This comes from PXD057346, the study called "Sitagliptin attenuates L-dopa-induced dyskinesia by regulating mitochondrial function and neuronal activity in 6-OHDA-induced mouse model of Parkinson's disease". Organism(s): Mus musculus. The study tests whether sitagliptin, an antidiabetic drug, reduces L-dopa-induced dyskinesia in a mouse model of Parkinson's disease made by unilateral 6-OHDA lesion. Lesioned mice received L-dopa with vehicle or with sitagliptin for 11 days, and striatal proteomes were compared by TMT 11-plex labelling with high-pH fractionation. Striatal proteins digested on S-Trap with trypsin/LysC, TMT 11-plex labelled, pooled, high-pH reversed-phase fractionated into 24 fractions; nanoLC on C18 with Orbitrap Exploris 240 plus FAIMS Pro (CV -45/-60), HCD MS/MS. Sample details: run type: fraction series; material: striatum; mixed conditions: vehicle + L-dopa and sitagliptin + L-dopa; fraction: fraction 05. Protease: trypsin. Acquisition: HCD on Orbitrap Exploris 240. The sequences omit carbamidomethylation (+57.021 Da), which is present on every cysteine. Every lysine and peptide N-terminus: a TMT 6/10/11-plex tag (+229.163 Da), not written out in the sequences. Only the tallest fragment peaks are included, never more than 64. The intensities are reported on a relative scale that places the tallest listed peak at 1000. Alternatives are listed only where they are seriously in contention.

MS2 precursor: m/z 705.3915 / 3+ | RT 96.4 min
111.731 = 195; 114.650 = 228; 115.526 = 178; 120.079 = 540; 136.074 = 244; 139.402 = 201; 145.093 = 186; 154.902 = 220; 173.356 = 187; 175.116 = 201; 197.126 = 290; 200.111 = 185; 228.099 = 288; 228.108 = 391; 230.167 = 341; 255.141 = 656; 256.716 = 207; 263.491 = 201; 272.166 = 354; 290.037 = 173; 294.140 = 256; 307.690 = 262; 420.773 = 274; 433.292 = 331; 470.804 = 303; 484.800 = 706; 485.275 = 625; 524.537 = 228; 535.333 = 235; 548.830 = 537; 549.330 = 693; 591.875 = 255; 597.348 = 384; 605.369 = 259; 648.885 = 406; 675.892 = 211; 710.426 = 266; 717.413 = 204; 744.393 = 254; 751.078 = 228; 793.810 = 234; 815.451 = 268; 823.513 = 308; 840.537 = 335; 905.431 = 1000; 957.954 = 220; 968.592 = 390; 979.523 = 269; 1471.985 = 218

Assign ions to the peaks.
  120.079 Imm-F
  175.116 y1
  197.126 int. VP
  230.167 tag ion
  255.141 y2-17
  272.166 y2
  307.690 b3^2+
  420.773 b5^2+
  484.800 b6^2+
  485.275 y4
  548.830 b7^2+
  549.330 b7^2+ iso1
  597.348 b3-17
  605.369 b8^2+
  648.885 b9^2+
  675.892 b10-17^2+
  710.426 b4-17
  815.451 b12^2+
  823.513 b5-17
  840.537 b5
  905.431 y8
  968.592 b6

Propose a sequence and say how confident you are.
VRELLQQISAFDNVPR
Match probability: 99%